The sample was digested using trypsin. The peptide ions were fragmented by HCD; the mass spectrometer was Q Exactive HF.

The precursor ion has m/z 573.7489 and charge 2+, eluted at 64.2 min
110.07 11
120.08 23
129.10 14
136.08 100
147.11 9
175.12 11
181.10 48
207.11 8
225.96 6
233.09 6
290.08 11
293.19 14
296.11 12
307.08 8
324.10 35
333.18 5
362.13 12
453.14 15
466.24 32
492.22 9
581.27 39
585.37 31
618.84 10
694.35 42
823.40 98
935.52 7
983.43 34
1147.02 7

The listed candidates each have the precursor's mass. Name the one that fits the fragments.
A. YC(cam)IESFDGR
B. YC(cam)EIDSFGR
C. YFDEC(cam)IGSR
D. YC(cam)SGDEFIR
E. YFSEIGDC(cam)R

Candidate B, YC(cam)EIDSFGR. Tally of matched b and y ions: 6 for A, 9 for B, 3 for C, 5 for D and 3 for E.

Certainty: 99%
Fragment matches:
imm. Y 136.08
y7 823.40
y6 694.35
y5 581.27
b2 324.10
y8 983.43
y4 466.24
imm. F 120.08
b3 453.14
a2 296.11
y1 175.12
internal C(cam)E 290.08
y8^2+ 492.22